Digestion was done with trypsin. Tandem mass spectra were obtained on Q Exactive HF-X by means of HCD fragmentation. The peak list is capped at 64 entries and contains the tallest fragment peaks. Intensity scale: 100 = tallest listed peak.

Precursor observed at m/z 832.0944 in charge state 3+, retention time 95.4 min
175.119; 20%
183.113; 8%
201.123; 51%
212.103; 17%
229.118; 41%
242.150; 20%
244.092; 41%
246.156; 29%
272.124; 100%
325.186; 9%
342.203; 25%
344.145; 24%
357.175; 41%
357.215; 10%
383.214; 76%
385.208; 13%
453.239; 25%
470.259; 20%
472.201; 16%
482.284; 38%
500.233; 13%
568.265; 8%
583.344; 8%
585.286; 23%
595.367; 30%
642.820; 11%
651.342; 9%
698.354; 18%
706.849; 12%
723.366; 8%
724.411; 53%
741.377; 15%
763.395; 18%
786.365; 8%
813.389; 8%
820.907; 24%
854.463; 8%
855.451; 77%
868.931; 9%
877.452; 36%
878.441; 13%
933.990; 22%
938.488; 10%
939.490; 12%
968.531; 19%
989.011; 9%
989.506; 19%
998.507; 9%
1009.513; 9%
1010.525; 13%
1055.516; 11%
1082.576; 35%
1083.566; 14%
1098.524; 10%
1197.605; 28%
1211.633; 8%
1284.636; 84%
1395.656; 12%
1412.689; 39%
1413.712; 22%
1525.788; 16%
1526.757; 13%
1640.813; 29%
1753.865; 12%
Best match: GVDLDQLLDLQSDNLMELVHAR (prob. 0.99)
Matched intensity: 80%
Bond coverage: 19 of 21
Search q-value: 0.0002
Peak assignments: {"175.119": "y1", "246.156": "y2", "383.214": "y3", "482.284": "y4", "595.367": "y5", "724.411": "y6", "855.451": "y7", "968.531": "y8", "1197.605": "y10", "1284.636": "y11", "642.820": "y11++", "706.849": "y12++", "1525.788": "y13", "763.395": "y13++", "1640.813": "y14", "820.907": "y14++", "877.452": "y15++", "933.990": "y16++", "272.124": "b3", "385.208": "b4", "500.233": "b5", "741.377": "b7", "854.463": "b8", "1082.576": "b10", "1412.689": "b13", "868.931": "y15-NH3++", "989.011": "y17-H2O++", "989.506": "y17-NH3++", "723.366": "b7-H2O", "1395.656": "b13-NH3", "357.215": "a4", "201.123": "internal DL-CO", "229.118": "internal DL", "242.150": "internal QL", "244.092": "internal DQ", "342.203": "internal LLD", "344.145": "internal DLD", "357.175": "internal LDQ", "470.259": "internal LDQL", "472.201": "internal DLDQ"}